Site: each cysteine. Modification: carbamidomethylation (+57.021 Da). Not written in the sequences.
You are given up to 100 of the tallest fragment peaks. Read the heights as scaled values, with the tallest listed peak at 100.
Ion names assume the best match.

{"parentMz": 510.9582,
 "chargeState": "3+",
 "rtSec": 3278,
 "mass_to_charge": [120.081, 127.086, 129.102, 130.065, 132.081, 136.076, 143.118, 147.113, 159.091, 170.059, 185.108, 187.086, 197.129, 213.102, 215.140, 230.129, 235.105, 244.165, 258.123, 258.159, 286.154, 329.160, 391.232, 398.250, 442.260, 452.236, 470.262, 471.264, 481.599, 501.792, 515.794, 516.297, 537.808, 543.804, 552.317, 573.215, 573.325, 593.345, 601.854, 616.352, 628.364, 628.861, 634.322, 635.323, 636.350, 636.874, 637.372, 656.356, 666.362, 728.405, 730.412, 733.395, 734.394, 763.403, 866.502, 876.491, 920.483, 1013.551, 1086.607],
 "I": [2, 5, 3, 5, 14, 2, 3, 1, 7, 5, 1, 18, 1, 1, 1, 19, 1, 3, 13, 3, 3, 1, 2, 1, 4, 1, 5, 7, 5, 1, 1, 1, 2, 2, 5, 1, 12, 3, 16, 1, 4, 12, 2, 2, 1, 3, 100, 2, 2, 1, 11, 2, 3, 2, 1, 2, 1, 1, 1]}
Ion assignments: 147.113 is y_1 +K, 244.165 is y_2 +P, 391.232 is y_3 +F, 763.403 is y_6 +SQ[+0.9840]R, 876.491 is y_7 +L, 552.317 is y_9 2+ +AR, 601.854 is y_10 2+ +V, 637.372 is y_11 2+ +A, 730.412 is y_12 2+ +W, 258.123 is b_2 +AW, 329.160 is b_3 +A, 129.102 is y_1-H2O, 1086.607 is y_9-NH3, 543.804 is y_9-NH3 2+, 593.345 is y_10-NH3 2+, 628.364 is y_11-H2O 2+, 628.861 is y_11-NH3 2+, 230.129 is a_2, 398.250 is internal AVAR, 120.081 is F immonium, 159.091 is W immonium
Putative IDs:
  AWAVARLSQ[+0.9840]RFPK (prob. 95%)
Monoisotopic mass: 1529.8467 Da | Precursor mass error: +4.0 ppm | Intensity explained: 62% | Protein's organism: Homo sapiens | Residues whose order the peaks leave open: A5-R6, S8-R10

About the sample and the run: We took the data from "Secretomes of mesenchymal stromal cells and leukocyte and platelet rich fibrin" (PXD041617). The biological material was derived from Homo sapiens. Conditions of this sample: material: L-PRF conditioned medium; extract: conditioned medium, 3 kDa ultrafiltration. Proteins were proteolysed with trypsin. Acquisition details: instrument LTQ Orbitrap Elite, fragmentation HCD.